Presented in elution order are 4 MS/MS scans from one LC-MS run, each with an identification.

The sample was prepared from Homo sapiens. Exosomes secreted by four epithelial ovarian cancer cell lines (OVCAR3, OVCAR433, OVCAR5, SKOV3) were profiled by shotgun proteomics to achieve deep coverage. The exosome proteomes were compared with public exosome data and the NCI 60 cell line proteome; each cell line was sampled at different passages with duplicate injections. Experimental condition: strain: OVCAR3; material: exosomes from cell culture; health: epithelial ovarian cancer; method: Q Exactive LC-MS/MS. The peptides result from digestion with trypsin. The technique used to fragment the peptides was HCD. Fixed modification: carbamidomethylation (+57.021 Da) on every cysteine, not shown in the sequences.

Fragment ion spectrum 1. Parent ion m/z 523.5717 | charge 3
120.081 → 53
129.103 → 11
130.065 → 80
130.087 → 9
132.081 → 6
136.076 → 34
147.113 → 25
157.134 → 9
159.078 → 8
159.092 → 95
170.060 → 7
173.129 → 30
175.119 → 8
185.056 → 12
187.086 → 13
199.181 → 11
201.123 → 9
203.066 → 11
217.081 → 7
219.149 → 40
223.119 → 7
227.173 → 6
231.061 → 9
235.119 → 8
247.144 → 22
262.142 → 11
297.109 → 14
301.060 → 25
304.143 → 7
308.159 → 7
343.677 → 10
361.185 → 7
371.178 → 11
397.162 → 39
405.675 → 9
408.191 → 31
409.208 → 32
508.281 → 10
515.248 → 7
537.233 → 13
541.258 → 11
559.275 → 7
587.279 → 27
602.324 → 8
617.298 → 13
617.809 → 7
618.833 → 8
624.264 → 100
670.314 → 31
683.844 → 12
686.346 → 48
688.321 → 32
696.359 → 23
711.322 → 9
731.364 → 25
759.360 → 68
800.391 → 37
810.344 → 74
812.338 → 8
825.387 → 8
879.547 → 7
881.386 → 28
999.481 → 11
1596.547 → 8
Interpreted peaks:
129.103 → y1-H2O
130.087 → y1-NH3
147.113 → y1
159.092 → immonium W
217.081 → int(SE)
304.143 → b2
371.178 → b6-H2O(2+)
397.162 → y6-NH3(2+)
405.675 → y6(2+)
408.191 → y3
537.233 → y4
587.279 → b4
624.264 → y5
670.314 → b5-H2O
688.321 → b5
731.364 → a6
759.360 → b6
810.344 → y6
881.386 → y7
Sequence: M[Oxidation]RPWTAWSECTK [very strong]
Formula: C68H101N19O20S2 | Protein: Spondin-1 (SPON1, Q9HCB6) | Protein positions: 757-768 | Residues whose order the peaks leave open: M1-R2, P3-W4, C10-T11

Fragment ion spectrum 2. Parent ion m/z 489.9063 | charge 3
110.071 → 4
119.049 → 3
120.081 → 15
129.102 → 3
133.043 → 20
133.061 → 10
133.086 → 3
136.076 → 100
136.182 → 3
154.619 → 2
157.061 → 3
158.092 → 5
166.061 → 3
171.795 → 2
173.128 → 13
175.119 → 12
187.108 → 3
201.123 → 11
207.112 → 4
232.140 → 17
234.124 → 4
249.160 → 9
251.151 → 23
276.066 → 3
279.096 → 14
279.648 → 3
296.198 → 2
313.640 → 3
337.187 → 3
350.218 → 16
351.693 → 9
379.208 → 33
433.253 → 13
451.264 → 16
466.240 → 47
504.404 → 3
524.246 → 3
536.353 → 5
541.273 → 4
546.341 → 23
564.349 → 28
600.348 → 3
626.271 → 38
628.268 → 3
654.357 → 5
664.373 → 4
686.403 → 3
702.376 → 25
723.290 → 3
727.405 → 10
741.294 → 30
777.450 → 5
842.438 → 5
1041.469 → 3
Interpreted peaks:
110.071 → immonium H
120.081 → immonium F
133.043 → immonium C(cam)
136.076 → immonium Y
158.092 → y1-NH3
173.128 → int(VT-CO)
175.119 → y1
201.123 → int(VT)
232.140 → y2
251.151 → b2
276.066 → int(N[Deamidated]C)
279.096 → int(YN[Deamidated])
313.640 → y5(2+)
350.218 → b3
379.208 → y3
433.253 → b4-H2O
451.264 → b4
466.240 → y4
536.353 → a5
546.341 → b5-H2O
564.349 → b5
626.271 → y5
723.290 → y6-H2O
727.405 → b6
741.294 → y6
842.438 → b7
Sequence: LHVTLYN[Deamidated]CSFGR [very strong]
Formula: C65H98N18O19S | Protein: Plexin-B2 (PLXNB2, O15031) | Protein positions: 753-764 | Residues whose order the peaks leave open: L1-H2

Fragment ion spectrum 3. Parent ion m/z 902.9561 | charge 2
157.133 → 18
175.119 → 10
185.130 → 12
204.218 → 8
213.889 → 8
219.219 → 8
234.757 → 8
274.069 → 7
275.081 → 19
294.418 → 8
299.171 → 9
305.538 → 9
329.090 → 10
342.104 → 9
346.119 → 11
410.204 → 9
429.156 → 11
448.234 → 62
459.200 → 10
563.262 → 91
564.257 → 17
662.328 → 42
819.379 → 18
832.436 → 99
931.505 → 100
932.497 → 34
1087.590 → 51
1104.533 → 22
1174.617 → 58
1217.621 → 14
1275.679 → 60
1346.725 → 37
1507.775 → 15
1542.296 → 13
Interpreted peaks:
157.133 → a2
175.119 → y1
185.130 → b2
275.081 → int(NC)
299.171 → b3
346.119 → int(NCA)
448.234 → y3
459.200 → b4
563.262 → y4
662.328 → y5
832.436 → y7
931.505 → y8
1087.590 → y10
1174.617 → y11
1275.679 → y12
1346.725 → y13
Sequence: AINCATSGVVGLVN[Deamidated]CLR [very strong]
Formula: C74H129N23O25S2 | Protein: Fatty acid synthase (FASN, P49327) | Protein positions: 1445-1461 | Residues whose order the peaks leave open: A1-I2, G8-V9, G11-L12, C15-L16

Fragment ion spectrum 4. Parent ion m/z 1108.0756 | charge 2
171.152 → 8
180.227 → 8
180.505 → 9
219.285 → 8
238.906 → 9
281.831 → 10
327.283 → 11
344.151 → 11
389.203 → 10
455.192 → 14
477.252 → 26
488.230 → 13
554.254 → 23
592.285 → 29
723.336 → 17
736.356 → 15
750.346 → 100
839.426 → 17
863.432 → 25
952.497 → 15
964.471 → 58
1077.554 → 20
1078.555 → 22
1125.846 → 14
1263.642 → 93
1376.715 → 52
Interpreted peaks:
171.152 → a2
455.192 → int(PDNQ)
477.252 → y4
554.254 → int(PDNQV)
592.285 → y5
723.336 → b7-NH3
750.346 → y7
839.426 → b8
863.432 → y8
952.497 → b9
964.471 → y9
1077.554 → y10
1078.555 → y10 M+1
1263.642 → y11
1376.715 → y12
Sequence: VVSPDNQVIWLTIGTN[Deamidated]GCLK [strong]
Formula: C98H159N25O31S | Protein: Teneurin-3 (TENM3, Q9P273) | Protein positions: 1577-1596 | Residues whose order the peaks leave open: V1-V8, G14-T15, G17-K20